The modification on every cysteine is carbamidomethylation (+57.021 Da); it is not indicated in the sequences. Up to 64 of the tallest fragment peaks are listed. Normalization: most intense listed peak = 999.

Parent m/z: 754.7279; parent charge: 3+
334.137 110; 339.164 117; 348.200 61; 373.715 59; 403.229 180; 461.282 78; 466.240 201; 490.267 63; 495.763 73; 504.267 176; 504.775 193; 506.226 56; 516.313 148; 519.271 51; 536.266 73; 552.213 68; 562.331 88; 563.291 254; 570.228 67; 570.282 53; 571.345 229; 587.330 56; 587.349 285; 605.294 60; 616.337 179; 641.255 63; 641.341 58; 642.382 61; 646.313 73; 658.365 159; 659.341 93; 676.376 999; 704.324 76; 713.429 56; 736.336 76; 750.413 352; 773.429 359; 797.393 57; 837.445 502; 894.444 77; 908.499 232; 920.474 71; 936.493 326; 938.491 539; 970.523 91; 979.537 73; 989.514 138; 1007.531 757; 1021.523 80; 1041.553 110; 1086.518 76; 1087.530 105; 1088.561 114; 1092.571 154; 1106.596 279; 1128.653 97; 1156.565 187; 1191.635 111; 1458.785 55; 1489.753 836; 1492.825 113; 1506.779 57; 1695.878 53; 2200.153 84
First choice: LPHLTNPYAVAM[+15.9949]TSYALANAK
How sure: firm
Modified residues: oxidation on M12 | Chemical formula: C102H160N26O30S | Monoisotopic mass: 2261.1514 Da | Precursor mass error: +4.6 ppm | Share of listed intensity explained: 63% | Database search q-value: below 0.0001 | Measured neutral mass: 2261.162 Da | Order taken from the database: L1-H3, A11-M12, A18-K21
Labelled peaks:
676.376 → b6
1007.531 → b9
938.491 → y9
837.445 → y8
773.429 → b7
750.413 → y7
936.493 → b8
587.349 → y6
1106.596 → b10
563.291 → int. PHLTN
908.499 → a8
466.240 → int. HLTN
1156.565 → y11
403.229 → y4
504.267 → b9(2+)
658.365 → b6-H2O
1092.571 → y11-CH4SO
516.313 → y5
989.514 → b9-H2O
1191.635 → y12-CH4SO
562.331 → b5
1021.523 → y10-CH4SO
461.282 → b4
979.537 → a9
920.474 → y9-H2O
348.200 → b3

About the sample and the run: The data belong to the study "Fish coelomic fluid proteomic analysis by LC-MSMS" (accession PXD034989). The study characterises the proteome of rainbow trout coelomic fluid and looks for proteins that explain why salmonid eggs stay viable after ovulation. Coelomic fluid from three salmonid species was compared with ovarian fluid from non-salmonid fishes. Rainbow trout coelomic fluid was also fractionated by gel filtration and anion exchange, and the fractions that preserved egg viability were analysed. Digest: trypsin. Which instrument? timsTOF Pro.